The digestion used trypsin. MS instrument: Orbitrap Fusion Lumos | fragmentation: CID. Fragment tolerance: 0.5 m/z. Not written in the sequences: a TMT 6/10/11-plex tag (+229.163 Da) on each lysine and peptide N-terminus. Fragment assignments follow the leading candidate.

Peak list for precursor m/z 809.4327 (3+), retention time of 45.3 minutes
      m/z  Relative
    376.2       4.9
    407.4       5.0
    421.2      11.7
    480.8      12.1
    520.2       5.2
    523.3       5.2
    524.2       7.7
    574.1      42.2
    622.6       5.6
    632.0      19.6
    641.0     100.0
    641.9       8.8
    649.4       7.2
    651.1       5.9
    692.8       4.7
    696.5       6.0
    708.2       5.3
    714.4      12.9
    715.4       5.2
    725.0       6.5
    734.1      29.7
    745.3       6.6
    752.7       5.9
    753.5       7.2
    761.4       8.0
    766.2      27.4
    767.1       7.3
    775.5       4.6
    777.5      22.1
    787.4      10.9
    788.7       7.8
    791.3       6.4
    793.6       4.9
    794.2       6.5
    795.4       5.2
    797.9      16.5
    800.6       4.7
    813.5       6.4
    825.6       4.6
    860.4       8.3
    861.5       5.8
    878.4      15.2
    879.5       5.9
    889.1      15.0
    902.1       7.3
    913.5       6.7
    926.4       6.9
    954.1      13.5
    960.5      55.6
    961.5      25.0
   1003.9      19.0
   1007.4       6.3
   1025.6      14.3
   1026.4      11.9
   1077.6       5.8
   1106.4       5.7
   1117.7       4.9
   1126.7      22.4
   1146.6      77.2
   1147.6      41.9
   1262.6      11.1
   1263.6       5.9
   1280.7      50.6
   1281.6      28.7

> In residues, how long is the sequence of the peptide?
The peptide has 19 residues.

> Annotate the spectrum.
- 421.2: y3
- 520.2: y4
- 649.4: y5
- 777.5: y6
- 878.4: y7
- 1025.6: y8
- 1280.7: y11
- 641.0: y11++
- 734.1: y12++
- 714.4: b5
- 813.5: b6
- 960.5: b7
- 480.8: b7++
- 1146.6: b8
- 574.1: b8++
- 651.1: b10++
- 825.6: b13++
- 954.1: b15++
- 1003.9: b16++
- 1126.7: b18++
- 860.4: y7-H2O
- 1262.6: y11-H2O
- 632.0: y11-H2O++
- 696.5: b5-H2O
- 766.2: b12-H2O++
- 1117.7: b18-H2O++
- 715.4: b5 13C
- 879.5: y7 13C
- 961.5: b7 13C
- 1026.4: y8 13C
- 1147.6: b8 13C
- 1281.6: y11 13C

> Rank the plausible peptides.
GLVSQVFWPGTFTQEVM[Oxidation]VR
Probability: 0.99
Next best: none

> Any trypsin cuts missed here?
Missed cleavages: none.